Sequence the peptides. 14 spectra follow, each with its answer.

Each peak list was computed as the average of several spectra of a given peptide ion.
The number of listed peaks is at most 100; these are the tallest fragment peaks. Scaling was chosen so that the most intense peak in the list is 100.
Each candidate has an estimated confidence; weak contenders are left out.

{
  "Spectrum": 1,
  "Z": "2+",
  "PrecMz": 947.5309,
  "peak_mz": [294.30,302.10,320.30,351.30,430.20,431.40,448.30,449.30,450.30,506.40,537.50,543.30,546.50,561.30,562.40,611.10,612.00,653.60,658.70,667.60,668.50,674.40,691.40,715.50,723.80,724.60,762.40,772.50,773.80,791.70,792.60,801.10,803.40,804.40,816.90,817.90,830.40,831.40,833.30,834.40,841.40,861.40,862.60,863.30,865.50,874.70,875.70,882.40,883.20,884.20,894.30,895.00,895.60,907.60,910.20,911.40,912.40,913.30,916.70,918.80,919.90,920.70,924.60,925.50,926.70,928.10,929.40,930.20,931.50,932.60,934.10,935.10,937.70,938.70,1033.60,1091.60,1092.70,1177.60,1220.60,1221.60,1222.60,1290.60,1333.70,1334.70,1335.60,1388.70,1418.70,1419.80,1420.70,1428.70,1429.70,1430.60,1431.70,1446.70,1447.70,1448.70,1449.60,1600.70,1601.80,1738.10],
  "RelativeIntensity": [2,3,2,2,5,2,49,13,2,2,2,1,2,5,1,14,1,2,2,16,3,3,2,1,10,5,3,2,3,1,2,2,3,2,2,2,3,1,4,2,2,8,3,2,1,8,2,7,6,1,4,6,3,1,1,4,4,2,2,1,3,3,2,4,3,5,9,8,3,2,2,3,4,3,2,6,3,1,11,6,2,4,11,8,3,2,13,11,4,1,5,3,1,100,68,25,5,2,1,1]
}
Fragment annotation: 448.30 [y4] | 561.30 [y5] | 803.40 [y7] | 1033.60 [y9] | 762.40 [b8] | 861.40 [b9] | 1091.60 [b11] | 1220.60 [b12] | 611.10 [b12²⁺] | 1333.70 [b13] | 667.60 [b13²⁺] | 1446.70 [b14] | 723.80 [b14²⁺] | 430.20 [y4-H2O] | 1429.70 [b14-NH3] | 1418.70 [a14] | 431.40 [y4-H2O isotope] | 449.30 [y4 isotope] | 562.40 [y5 isotope] | 804.40 [y7 isotope] | 862.60 [b9 isotope] | 1092.70 [b11 isotope] | 1221.60 [b12 isotope] | 1334.70 [b13 isotope] | 1430.60 [b14-NH3 isotope] | 1447.70 [b14 isotope]
Call: RHVIGGAAVTEEIIPGFK
Conf.: 99%
Bonds covered: 6 of 17

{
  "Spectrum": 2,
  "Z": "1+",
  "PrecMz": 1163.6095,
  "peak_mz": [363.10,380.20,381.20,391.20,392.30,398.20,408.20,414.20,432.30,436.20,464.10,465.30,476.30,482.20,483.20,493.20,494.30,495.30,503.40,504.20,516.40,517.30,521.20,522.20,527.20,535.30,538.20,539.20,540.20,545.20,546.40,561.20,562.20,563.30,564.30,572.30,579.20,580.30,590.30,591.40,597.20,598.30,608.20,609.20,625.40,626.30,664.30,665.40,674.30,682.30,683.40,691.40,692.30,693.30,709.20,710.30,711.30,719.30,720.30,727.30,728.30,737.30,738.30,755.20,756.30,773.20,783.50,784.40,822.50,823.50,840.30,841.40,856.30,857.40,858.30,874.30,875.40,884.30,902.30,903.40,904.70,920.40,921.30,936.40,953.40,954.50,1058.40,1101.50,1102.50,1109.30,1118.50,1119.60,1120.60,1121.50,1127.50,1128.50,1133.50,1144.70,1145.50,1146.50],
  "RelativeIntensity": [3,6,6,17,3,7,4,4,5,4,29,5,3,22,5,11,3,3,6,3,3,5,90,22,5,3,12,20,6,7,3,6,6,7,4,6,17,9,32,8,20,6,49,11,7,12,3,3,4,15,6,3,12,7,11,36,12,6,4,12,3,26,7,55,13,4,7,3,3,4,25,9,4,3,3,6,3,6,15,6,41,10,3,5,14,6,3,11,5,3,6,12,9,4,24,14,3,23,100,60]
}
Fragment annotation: 391.20 [y3] | 538.20 [y4] | 682.30 [y6] | 840.30 [y8] | 953.40 [y9] | 482.20 [b5] | 539.20 [b6] | 626.30 [b7] | 920.40 [b9] | 464.10 [b5-H2O] | 608.20 [b7-H2O] | 755.20 [b8-H2O] | 902.30 [b9-H2O] | 521.20 [b6-H2O or y4-NH3] | 1145.50 [prec-H2O] | 392.30 [y3 isotope] | 465.30 [b5-H2O isotope] | 483.20 [b5 isotope] | 540.20 [b6 isotope] | 609.20 [b7-H2O isotope] | 683.40 [y6 isotope] | 756.30 [b8-H2O isotope] | 841.40 [y8 isotope] | 903.40 [b9-H2O isotope] | 921.30 [b9 isotope] | 954.50 [y9 isotope]
Call: Q[Gln->pyro-Glu]VIGTGSFFPK
Conf.: 99%
Bonds covered: 7 of 10

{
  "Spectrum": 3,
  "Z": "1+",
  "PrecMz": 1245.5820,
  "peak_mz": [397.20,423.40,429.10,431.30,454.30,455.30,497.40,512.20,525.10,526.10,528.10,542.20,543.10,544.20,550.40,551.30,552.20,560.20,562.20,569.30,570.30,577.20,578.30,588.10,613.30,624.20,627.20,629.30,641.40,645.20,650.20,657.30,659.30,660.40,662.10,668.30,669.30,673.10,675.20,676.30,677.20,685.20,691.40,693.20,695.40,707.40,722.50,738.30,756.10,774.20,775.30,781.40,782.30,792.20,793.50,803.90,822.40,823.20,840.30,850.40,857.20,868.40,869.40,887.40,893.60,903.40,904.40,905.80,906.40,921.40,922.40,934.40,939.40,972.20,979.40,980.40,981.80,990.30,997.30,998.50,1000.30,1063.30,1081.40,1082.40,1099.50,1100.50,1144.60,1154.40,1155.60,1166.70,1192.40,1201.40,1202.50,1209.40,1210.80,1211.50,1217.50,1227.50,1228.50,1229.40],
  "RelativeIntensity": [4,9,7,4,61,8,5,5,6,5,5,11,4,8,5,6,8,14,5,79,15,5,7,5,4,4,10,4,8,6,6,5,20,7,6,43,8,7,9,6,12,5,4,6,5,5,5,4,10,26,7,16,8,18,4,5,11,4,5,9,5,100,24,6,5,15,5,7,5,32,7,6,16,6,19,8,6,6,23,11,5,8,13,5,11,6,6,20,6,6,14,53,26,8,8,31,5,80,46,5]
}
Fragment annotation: 454.30 [y3] | 569.30 [y4] | 668.30 [y5] | 781.40 [y6] | 868.40 [y7] | 997.30 [y8] | 677.20 [b6] | 792.20 [b7] | 939.40 [b8] | 1099.50 [b9] | 552.20 [y4-NH3] | 850.40 [y7-H2O] | 979.40 [y8-H2O] | 560.20 [b5-H2O] | 659.30 [b6-H2O] | 774.20 [b7-H2O] | 921.40 [b8-H2O] | 1081.40 [b9-H2O] | 1227.50 [prec-H2O] | 455.30 [y3 isotope] | 570.30 [y4 isotope] | 660.40 [b6-H2O isotope] | 669.30 [y5 isotope] | 775.30 [b7-H2O isotope] | 782.30 [y6 isotope] | 869.40 [y7 isotope] | 922.40 [b8-H2O isotope] | 980.40 [y8-H2O isotope] | 1082.40 [b9-H2O isotope] | 1100.50 [b9 isotope]
Call: TFESLVDFC[Carbamidomethyl]K
Conf.: 99%
Bonds covered: 8 of 9

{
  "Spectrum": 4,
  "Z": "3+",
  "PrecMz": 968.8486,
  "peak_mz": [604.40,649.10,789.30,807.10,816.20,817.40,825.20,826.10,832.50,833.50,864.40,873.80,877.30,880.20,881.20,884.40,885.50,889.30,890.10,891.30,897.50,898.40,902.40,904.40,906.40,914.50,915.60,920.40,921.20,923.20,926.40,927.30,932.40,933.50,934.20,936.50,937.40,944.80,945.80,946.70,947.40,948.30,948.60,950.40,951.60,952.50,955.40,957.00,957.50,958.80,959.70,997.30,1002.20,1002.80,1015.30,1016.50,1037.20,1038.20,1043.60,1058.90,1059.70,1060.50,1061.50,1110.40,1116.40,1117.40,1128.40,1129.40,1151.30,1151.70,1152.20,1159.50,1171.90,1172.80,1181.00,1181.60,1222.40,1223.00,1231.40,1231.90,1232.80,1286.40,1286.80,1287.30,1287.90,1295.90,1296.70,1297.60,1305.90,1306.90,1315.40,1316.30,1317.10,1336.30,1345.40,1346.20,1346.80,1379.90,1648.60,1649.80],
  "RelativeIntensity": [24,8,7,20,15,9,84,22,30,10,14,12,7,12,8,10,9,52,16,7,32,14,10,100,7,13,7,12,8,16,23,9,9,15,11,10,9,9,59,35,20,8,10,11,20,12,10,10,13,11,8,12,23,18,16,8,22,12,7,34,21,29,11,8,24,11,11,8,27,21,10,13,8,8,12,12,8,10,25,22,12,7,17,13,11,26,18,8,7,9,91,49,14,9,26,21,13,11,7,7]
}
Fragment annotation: 604.40 [y5] | 832.50 [y7] | 947.40 [y8] | 1060.50 [y9] | 1159.50 [y10] | 649.10 [y11²⁺] | 825.20 [y15²⁺] | 889.30 [y16²⁺] | 945.80 [y17²⁺] | 1002.20 [y18²⁺] | 1058.90 [y19²⁺] | 1116.40 [y20²⁺] | 1181.00 [y21²⁺] | 1231.40 [y22²⁺] | 1295.90 [y23²⁺] | 1345.40 [y24²⁺] | 897.50 [y24³⁺] | 789.30 [b7] | 902.40 [b8] | 873.80 [b16²⁺] | 923.20 [b17²⁺] | 1037.20 [b19²⁺] | 1151.30 [b21²⁺] | 1315.40 [b24²⁺] | 877.30 [b24³⁺] | 1379.90 [b25²⁺] | 1043.60 [y9-NH3] | 884.40 [b8-H2O] | 833.50 [y7 isotope] | 948.30 [y8 isotope] | 1061.50 [y9 isotope]
Call: SQVETEDLILKPGVVHVIDIDRGDEK
Conf.: 99%
Bonds covered: 18 of 25

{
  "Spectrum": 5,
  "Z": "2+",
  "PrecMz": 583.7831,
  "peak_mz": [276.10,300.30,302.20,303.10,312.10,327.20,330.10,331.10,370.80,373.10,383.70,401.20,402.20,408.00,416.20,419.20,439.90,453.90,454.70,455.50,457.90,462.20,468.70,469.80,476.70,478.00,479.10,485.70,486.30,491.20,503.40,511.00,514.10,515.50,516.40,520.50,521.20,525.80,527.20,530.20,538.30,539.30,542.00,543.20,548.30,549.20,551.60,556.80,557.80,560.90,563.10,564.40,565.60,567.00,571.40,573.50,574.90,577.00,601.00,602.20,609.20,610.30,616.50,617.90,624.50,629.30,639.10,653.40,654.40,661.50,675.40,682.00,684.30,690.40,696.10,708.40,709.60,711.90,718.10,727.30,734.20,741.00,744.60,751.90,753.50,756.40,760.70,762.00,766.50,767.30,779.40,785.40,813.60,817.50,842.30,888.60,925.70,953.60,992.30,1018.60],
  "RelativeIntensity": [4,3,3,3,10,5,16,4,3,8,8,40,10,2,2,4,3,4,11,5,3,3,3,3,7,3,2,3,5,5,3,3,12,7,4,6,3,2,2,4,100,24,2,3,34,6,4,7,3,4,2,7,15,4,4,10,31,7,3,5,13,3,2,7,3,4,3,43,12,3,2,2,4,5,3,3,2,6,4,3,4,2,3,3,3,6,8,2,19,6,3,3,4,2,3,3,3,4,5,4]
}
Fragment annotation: 538.30 [y4] | 653.40 [y5] | 766.50 [y6] | 454.70 [y8²⁺] | 330.10 [b3] | 401.20 [b4] | 514.10 [b5] | 629.30 [b6] | 708.40 [b7-H2O] | 302.20 [a3] | 373.10 [a4] | 312.10 [y2 or b3-H2O] | 574.90 [prec-H2O²⁺] | 402.20 [b4 isotope] | 539.30 [y4 isotope] | 654.40 [y5 isotope]
Call: Q[Gln->pyro-Glu]FAALDPEHR
Conf.: 99%
Bonds covered: 5 of 9

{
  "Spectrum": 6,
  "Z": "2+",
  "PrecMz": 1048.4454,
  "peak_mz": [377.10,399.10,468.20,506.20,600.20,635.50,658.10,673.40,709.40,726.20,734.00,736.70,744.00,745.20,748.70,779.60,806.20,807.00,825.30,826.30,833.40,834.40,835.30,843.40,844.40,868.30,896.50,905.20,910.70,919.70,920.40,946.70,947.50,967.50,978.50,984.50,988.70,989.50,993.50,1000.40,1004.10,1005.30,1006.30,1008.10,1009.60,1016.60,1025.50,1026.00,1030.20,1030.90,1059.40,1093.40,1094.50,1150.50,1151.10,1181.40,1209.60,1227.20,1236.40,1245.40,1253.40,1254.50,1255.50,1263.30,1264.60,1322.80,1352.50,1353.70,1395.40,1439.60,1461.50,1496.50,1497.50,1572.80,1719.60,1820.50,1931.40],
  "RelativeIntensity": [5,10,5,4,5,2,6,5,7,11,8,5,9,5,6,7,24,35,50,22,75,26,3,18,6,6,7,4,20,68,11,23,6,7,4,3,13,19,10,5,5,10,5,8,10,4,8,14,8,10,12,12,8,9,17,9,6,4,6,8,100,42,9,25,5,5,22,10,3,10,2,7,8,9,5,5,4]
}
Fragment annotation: 377.10 [y3] | 506.20 [y4] | 833.40 [y7] | 946.70 [y8] | 1093.40 [y9] | 1253.40 [y10] | 1352.50 [y11] | 1439.60 [y12] | 1496.50 [y13] | 748.70 [y13²⁺] | 806.20 [y14²⁺] | 919.70 [y16²⁺] | 600.20 [b5] | 744.00 [b7] | 843.40 [b8] | 1150.50 [b10] | 1263.30 [b11] | 1461.50 [b13] | 1719.60 [b15] | 1236.40 [y10-NH3] | 468.20 [b4-NH3] | 726.20 [b7-H2O] | 825.30 [b8-H2O] | 1245.40 [b11-H2O] | 834.40 [y7 isotope] | 844.40 [b8 isotope] | 1094.50 [y9 isotope] | 1254.50 [y10 isotope] | 1353.70 [y11 isotope] | 1497.50 [y13 isotope]
Call: Q[Gln->pyro-Glu]FPEDGSVC[Carbamidomethyl]M[Oxidation]LPTEETEK
Conf.: 99%
Bonds covered: 12 of 17

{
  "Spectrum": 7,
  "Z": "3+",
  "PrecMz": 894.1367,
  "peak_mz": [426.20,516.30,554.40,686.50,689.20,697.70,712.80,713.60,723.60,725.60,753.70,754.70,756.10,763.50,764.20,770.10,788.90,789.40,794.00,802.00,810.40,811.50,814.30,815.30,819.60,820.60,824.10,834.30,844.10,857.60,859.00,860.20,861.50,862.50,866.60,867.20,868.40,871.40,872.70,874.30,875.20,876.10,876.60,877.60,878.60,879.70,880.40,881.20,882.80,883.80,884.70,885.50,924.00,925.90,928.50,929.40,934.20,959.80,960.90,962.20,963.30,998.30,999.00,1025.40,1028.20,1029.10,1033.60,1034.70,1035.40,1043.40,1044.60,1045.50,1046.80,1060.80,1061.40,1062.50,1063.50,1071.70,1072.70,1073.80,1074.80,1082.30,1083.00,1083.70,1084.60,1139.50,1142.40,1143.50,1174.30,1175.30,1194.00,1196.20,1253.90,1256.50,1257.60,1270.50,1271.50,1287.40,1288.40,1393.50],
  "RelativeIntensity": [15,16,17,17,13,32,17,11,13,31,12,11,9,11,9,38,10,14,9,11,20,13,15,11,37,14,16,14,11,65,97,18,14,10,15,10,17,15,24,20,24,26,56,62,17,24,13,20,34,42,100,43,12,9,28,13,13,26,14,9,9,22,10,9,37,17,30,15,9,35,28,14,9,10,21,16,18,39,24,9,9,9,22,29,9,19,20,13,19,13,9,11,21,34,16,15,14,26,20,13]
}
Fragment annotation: 516.30 [y4] | 814.30 [y7] | 928.50 [y8] | 1043.40 [y9] | 1142.40 [y10] | 1256.50 [y11] | 1393.50 [y12] | 697.70 [y12²⁺] | 753.70 [y13²⁺] | 924.00 [y16²⁺] | 1028.20 [y18²⁺] | 1071.70 [y19²⁺] | 426.20 [b3] | 834.30 [b7] | 962.20 [b8] | 1061.40 [b9] | 712.80 [b12²⁺] | 770.10 [b13²⁺] | 819.60 [b14²⁺] | 876.60 [b15²⁺] | 1033.60 [b18²⁺] | 1083.00 [b19²⁺] | 1139.50 [b20²⁺] | 1196.20 [b21²⁺] | 810.40 [y14²⁺ or b14-H2O²⁺] | 929.40 [y8 isotope] | 1044.60 [y9 isotope] | 1062.50 [b9 isotope] | 1143.50 [y10 isotope] | 1257.60 [y11 isotope]
Call: Q[Gln->pyro-Glu]WQLSHAQVLLHNVDNQAVLLDR
Conf.: 99%
Bonds covered: 17 of 22

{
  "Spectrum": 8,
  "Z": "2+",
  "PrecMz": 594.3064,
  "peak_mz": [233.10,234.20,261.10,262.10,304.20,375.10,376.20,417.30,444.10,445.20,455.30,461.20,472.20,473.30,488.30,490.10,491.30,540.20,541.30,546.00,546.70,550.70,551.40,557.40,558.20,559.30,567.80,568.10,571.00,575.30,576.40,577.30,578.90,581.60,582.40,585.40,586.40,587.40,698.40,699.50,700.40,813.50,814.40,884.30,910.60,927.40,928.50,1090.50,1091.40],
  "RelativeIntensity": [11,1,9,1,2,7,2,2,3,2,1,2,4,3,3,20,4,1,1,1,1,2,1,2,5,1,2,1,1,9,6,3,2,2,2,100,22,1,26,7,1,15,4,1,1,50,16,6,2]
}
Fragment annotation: 304.20 [y2] | 417.30 [y3] | 488.30 [y4] | 698.40 [y6] | 813.50 [y7] | 927.40 [y8] | 1090.50 [y9] | 261.10 [b2] | 375.10 [b3] | 490.10 [b4] | 472.20 [b4-H2O] | 233.10 [a2] | 575.30 [a5] | 376.20 [b3 isotope] | 491.30 [b4 isotope] | 699.50 [y6 isotope] | 814.40 [y7 isotope] | 928.50 [y8 isotope] | 1091.40 [y9 isotope]
Call: PYNDLPALER
Conf.: 99%
Bonds covered: 7 of 9

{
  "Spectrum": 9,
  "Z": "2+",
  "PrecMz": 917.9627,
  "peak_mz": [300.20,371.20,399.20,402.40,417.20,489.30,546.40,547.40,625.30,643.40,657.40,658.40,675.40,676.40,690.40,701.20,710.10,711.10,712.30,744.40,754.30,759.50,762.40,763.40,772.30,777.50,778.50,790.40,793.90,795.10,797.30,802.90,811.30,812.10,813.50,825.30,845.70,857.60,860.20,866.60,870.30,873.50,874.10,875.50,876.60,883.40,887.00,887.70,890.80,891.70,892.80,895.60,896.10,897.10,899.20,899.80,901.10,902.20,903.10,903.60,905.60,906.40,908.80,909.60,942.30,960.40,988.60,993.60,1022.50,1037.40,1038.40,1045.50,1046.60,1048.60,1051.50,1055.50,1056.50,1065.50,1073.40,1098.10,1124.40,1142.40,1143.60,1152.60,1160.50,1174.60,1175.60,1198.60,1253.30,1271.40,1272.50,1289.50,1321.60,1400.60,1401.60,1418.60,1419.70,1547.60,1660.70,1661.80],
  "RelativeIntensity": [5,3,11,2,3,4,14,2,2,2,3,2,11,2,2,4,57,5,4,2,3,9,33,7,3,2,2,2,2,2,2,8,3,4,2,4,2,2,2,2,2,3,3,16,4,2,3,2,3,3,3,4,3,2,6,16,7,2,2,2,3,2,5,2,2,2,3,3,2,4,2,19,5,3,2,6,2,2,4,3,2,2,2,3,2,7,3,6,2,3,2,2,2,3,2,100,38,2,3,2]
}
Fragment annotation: 402.40 [y3] | 489.30 [y4] | 546.40 [y5] | 675.40 [y6] | 762.40 [y7] | 875.50 [y8] | 988.60 [y9] | 1045.50 [y10] | 1174.60 [y11] | 1321.60 [y12] | 1418.60 [y13] | 710.10 [y13²⁺] | 759.50 [y14²⁺] | 802.90 [y15²⁺] | 417.20 [b4] | 790.40 [b7] | 657.40 [y6-H2O] | 744.40 [y7-H2O] | 300.20 [b3-H2O] | 399.20 [b4-H2O] | 772.30 [b7-H2O] | 1055.50 [b10-H2O] | 547.40 [y5 isotope] | 676.40 [y6 isotope] | 763.40 [y7 isotope] | 876.60 [y8 isotope] | 1046.60 [y10 isotope] | 1056.50 [b10-H2O isotope] | 1175.60 [y11 isotope] | 1419.70 [y13 isotope]
Call: TESVPFEGLLSEGSNIR
Conf.: 99%
Bonds covered: 13 of 16

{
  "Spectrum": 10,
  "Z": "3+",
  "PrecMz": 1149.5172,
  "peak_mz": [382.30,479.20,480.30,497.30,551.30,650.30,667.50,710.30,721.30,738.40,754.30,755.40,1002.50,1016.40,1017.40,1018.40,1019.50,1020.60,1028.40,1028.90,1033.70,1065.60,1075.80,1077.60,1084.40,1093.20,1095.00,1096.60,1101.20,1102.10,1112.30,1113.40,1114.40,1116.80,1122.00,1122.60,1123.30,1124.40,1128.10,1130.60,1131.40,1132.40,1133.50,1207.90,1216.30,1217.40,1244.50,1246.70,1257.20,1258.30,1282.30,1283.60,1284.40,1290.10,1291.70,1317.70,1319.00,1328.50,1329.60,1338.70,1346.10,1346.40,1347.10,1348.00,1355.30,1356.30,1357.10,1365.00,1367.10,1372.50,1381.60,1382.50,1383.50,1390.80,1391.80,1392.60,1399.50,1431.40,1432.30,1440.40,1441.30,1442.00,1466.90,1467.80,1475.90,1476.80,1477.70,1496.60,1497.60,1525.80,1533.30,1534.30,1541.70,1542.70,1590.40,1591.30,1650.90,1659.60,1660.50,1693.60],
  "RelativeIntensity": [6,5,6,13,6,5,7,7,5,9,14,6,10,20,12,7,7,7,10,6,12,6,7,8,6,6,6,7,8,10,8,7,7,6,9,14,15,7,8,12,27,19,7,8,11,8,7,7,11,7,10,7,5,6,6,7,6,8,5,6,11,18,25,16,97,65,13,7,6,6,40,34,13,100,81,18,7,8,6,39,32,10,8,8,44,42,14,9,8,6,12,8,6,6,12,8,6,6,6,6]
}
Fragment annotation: 754.30 [y6] | 1016.40 [y8] | 1131.40 [y9] | 1244.50 [y10] | 1381.60 [y11] | 1496.60 [y12] | 1659.60 [y13] | 1084.40 [y17²⁺] | 1257.20 [y20²⁺] | 1355.30 [y22²⁺] | 1390.80 [y23²⁺] | 1440.40 [y24²⁺] | 1475.90 [y25²⁺] | 1533.30 [y26²⁺] | 1590.40 [y27²⁺] | 382.30 [b4] | 497.30 [b5] | 738.40 [b8] | 1033.70 [b19²⁺] | 1102.10 [b20²⁺] | 1216.30 [b22²⁺] | 1347.10 [b24²⁺] | 1541.70 [b27²⁺] | 1028.40 [b27³⁺] | 1650.90 [b29²⁺] | 1346.10 [y22-H2O²⁺] | 479.20 [b5-H2O] | 551.30 [b6-NH3] | 650.30 [b7-NH3] | 721.30 [b8-NH3] | 1122.60 [a12] | 755.40 [y6 isotope] | 1017.40 [y8 isotope] | 1132.40 [y9 isotope] | 1382.50 [y11 isotope] | 1497.60 [y12 isotope] | 1660.50 [y13 isotope]
Call: PGINDAVAPVTDEEHELYDHIDFDMEEFAK
Conf.: 99%
Bonds covered: 17 of 29

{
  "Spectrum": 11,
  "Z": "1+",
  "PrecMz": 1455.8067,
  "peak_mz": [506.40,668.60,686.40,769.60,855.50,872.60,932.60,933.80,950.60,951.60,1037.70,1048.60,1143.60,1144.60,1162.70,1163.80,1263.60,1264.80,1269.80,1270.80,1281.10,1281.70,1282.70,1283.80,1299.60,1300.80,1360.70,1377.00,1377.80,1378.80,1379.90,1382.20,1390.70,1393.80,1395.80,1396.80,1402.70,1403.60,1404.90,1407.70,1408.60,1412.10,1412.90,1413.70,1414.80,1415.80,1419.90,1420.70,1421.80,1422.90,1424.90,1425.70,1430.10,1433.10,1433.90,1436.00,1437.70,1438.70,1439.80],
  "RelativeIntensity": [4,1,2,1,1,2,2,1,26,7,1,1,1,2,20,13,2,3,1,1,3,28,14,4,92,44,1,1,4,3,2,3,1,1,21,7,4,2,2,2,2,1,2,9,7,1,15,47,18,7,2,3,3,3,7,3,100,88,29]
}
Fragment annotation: 950.60 [y8] | 1162.70 [y10] | 1299.60 [y11] | 1281.70 [b11 or y11-H2O] | 1437.70 [prec-H2O] | 951.60 [y8 isotope] | 1163.80 [y10 isotope]
Call: RHPDYSVSLLLR
Conf.: 90%
Bonds covered: 3 of 11

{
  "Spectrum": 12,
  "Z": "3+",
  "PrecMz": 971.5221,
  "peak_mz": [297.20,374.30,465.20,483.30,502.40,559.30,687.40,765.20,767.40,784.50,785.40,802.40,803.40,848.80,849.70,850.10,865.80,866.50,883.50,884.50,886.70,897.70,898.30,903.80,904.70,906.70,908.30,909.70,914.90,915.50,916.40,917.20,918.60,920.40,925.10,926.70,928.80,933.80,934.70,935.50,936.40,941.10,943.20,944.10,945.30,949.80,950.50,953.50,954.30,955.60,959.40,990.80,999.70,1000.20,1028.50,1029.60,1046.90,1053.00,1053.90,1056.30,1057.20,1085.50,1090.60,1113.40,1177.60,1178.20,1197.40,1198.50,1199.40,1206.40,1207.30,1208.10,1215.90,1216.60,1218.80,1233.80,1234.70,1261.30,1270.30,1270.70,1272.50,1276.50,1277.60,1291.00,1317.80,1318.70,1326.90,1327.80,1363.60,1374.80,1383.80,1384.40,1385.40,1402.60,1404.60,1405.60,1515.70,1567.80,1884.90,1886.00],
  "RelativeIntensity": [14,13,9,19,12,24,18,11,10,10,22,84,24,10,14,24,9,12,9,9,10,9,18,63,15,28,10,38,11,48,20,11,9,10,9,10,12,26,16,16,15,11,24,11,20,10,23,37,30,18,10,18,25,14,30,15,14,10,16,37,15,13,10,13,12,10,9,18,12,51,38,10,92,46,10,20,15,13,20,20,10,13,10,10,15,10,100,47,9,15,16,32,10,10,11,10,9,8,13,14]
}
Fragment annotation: 374.30 [y3] | 502.40 [y4] | 559.30 [y5] | 687.40 [y6] | 802.40 [y7] | 915.50 [y8] | 1028.50 [y9] | 1215.90 [y22²⁺] | 483.30 [b5] | 953.50 [b10] | 1567.80 [b15] | 784.50 [b15²⁺] | 886.70 [b17²⁺] | 1884.90 [b18] | 943.20 [b18²⁺] | 999.70 [b19²⁺] | 1056.30 [b20²⁺] | 1177.60 [b22²⁺] | 1206.40 [b23²⁺] | 1270.30 [b24²⁺] | 1326.90 [b25²⁺] | 1383.80 [b26²⁺] | 785.40 [y7-NH3] | 465.20 [b5-H2O] | 935.50 [b10-H2O] | 1261.30 [b24-H2O²⁺] | 1317.80 [b25-H2O²⁺] | 1374.80 [b26-H2O²⁺] | 866.50 [b9 or y15-H2O²⁺] | 803.40 [y7 isotope] | 916.40 [y8 isotope] | 1029.60 [y9 isotope] | 1886.00 [b18 isotope]
Call: SVPAQPGQTSPLLQYFGILLDQGQLNK
Conf.: 99%
Bonds covered: 13 of 26

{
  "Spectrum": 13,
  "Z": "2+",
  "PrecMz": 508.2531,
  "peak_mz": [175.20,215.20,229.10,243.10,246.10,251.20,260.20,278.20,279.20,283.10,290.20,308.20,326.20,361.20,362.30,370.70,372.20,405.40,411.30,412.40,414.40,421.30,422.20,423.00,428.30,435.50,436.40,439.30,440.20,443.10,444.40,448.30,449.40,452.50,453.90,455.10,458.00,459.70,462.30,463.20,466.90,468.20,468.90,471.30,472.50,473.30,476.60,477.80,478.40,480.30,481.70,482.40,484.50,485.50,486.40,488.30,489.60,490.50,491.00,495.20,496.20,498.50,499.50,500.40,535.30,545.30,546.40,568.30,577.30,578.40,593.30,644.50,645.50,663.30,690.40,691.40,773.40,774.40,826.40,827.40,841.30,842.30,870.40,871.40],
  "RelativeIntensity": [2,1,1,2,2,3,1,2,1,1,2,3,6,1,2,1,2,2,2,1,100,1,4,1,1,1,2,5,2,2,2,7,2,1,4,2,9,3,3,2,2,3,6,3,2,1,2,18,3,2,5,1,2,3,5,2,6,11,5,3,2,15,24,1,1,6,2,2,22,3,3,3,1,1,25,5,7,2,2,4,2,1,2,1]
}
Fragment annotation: 448.30 [y3] | 577.30 [y4] | 690.40 [y5] | 827.40 [y6] | 414.40 [y6²⁺] | 458.00 [y7²⁺] | 326.20 [b3] | 439.30 [b4] | 568.30 [b5] | 308.20 [b3-H2O] | 499.50 [prec-H2O²⁺] | 440.20 [b4 isotope] | 449.40 [y3 isotope] | 578.40 [y4 isotope] | 691.40 [y5 isotope]
Call: TSHLEC[Carbamidomethyl]IR
Conf.: 99%
Bonds covered: 5 of 7

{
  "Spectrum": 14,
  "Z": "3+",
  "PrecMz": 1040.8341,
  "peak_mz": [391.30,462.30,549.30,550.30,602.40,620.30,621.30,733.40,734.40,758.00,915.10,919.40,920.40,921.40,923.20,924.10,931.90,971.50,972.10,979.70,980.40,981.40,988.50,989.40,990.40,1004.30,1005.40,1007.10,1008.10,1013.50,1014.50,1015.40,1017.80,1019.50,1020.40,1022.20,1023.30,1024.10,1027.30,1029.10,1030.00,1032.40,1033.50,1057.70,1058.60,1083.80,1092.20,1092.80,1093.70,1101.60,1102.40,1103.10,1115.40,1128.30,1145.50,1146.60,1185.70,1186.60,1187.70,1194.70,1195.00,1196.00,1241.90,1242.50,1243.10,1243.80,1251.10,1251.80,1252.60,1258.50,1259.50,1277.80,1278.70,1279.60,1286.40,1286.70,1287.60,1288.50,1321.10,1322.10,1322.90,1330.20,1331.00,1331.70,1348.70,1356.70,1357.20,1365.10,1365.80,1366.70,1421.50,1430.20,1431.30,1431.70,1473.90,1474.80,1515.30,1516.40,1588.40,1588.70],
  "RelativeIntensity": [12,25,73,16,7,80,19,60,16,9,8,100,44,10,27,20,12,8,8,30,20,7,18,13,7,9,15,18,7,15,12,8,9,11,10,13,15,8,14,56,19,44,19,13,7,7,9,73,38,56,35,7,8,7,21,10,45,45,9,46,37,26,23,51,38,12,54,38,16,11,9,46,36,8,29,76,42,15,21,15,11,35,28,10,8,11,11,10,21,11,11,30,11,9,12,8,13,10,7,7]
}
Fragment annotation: 391.30 [y3] | 462.30 [y4] | 549.30 [y5] | 620.30 [y6] | 733.40 [y7] | 919.40 [y8] | 1032.40 [y9] | 1145.50 [y10] | 1588.70 [y14] | 1057.70 [y18²⁺] | 1115.40 [y19²⁺] | 931.90 [b15²⁺] | 988.50 [b16²⁺] | 1101.60 [b18²⁺] | 1194.70 [b19²⁺] | 1251.10 [b20²⁺] | 1286.70 [b21²⁺] | 1330.20 [b22²⁺] | 1365.80 [b23²⁺] | 1430.20 [b24²⁺] | 1473.90 [b25²⁺] | 602.40 [y6-H2O] | 1185.70 [b19-H2O²⁺] | 1277.80 [b21-H2O²⁺] | 1321.10 [b22-H2O²⁺] | 1356.70 [y12-NH3 or b23-H2O²⁺] | 550.30 [y5 isotope] | 621.30 [y6 isotope] | 734.40 [y7 isotope] | 920.40 [y8 isotope] | 1033.50 [y9 isotope] | 1146.60 [y10 isotope]
Call: QSLM[Oxidation]QC[Carbamidomethyl]QDFHQLSQDLLLWLASAESR
Conf.: 98%
Bonds covered: 14 of 25

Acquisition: Sample: Rattus norvegicus. Frag. method: CID. Fragment m/z values are accurate only to about 0.5.